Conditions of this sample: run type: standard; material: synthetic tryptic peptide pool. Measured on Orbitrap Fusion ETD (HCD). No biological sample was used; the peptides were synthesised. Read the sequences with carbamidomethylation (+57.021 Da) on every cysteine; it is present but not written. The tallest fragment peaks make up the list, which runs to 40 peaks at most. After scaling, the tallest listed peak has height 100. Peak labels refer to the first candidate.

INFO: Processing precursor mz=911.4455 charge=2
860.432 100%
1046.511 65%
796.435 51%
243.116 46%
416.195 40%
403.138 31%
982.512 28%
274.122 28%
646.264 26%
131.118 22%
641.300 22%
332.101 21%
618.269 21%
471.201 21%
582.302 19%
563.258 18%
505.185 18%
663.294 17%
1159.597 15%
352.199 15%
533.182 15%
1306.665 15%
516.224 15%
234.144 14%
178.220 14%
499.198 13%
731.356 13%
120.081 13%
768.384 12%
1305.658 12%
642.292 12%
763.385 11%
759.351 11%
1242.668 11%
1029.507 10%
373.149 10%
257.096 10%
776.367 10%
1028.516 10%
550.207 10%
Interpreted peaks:
- imm F, 120.081
- b2, 274.122
- internal CGN, 332.101
- y3-64, 352.199
- internal CGNA, 403.138
- y3, 416.195
- b5-17, 499.198
- b5, 516.224
- y4, 563.258
- internal PSLFH, 582.302
- b6-17, 646.264
- b6, 663.294
- b7-17, 759.351
- y6, 763.385
- b7, 776.367
- y7-64, 796.435
- y7, 860.432
- y8-64, 982.512
- y8, 1046.511
- y9, 1159.597
- y10-64, 1242.668
- y10, 1306.665
Plausible peptides: {"LCGNAFIWPSLFHM(+15.99)L": "99%"}
Elemental formula: C86H124N20O20S2; Cleavages seen: 8 of 14; Precursor neutral mass: 1820.876 Da; Specificity: one end was not made by the enzyme